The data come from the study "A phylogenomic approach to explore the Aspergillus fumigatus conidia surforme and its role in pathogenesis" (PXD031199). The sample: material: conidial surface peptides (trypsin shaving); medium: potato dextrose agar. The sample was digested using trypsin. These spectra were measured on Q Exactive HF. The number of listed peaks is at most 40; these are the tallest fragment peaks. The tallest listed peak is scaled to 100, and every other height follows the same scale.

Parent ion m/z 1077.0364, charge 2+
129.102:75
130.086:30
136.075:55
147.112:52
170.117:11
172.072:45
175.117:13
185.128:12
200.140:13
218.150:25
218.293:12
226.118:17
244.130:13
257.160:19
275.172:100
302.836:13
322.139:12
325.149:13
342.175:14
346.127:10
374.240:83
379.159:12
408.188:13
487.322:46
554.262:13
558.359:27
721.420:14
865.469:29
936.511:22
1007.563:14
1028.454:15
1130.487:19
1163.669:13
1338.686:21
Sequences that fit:
- GNIGTEDKTETAAGSYALVGAK: 99%
Molecular formula: C91H149N25O35
Precursor error: -3.0 ppm
Source protein: Amidase, putative (AFUA_5G10490, Q4WV20)
Position in protein: 177-198
Precursor neutral mass: 2152.058 Da
Order not shown by the fragments: G1-N2, I3-G4, T5-K8, T9-T11, G14-S15
Peak identities: 129.102: y1-H2O | 130.086: y1-NH3 | 136.075: immonium Y | 147.112: y1 | 172.072: b2 | 185.128: int. AL | 200.140: y2-H2O | 218.150: y2 | 244.130: int. DK | 257.160: a3 | 275.172: y3 | 322.139: int. SYA | 325.149: b4-NH3 | 342.175: b4 | 374.240: y4 | 379.159: int. AGSY | 487.322: y5 | 554.262: b6-H2O | 558.359: y6 | 721.420: y7 | 865.469: y9 | 936.511: y10 | 1007.563: y11 | 1028.454: b10-NH3 | 1338.686: y14